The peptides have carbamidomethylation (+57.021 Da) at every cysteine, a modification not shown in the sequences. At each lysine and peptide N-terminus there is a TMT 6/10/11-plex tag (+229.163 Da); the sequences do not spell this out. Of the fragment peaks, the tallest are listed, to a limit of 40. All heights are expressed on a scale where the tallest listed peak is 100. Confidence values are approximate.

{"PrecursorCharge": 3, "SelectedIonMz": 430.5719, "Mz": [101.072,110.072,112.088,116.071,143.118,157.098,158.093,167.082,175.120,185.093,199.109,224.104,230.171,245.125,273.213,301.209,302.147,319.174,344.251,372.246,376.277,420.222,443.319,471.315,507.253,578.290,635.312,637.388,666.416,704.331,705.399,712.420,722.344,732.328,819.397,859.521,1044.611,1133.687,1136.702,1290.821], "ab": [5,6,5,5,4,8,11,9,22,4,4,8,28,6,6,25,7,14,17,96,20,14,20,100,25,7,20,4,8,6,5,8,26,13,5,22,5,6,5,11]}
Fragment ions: 175.120 [y1 +R] | 319.174 [y3 +GS] | 420.222 [y4 +T] | 507.253 [y5 +S] | 578.290 [y6 +A] | 635.312 [y7 +G] | 722.344 [y8 +S] | 819.397 [y9 +P] | 301.209 [b1 +A] | 372.246 [b2 +A] | 471.315 [b3 +V] | 712.420 [b6 +PSG] | 158.093 [y1-17] | 245.125 [y2-17] | 302.147 [y3-17] | 704.331 [y8-18] | 637.388 [b5-18] | 273.213 [a1] | 344.251 [a2] | 443.319 [a3] | 157.098 [internal PS-28] | 167.082 [internal PS-18] | 185.093 [internal PS] | 112.088 [imm(R-17)] | 230.171 [tag ion]
Assignment: AAVPSGASTGSR
Confidence: very high
Next best: n/a
Chemical formula: C50[13C]4H93N16[15N]O19; Calculated mass: 1288.6938 Da; Error: +0.0 ppm; Explained intensity: 80%; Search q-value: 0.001; Protein: Enolase (eno, Q0KCE2); Organism: Cupriavidus necator; Precursor neutral mass: 1288.694 Da

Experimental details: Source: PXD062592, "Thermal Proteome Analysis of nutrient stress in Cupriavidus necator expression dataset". The biological source of the sample is Cupriavidus necator H16. Sample conditions: strain: H16; material: cells. Proteins were cut into peptides with trypsin. Instrument for these spectra: Q Exactive. Processing: isotope clusters collapsed and converted to charge 1; other peaks left as measured.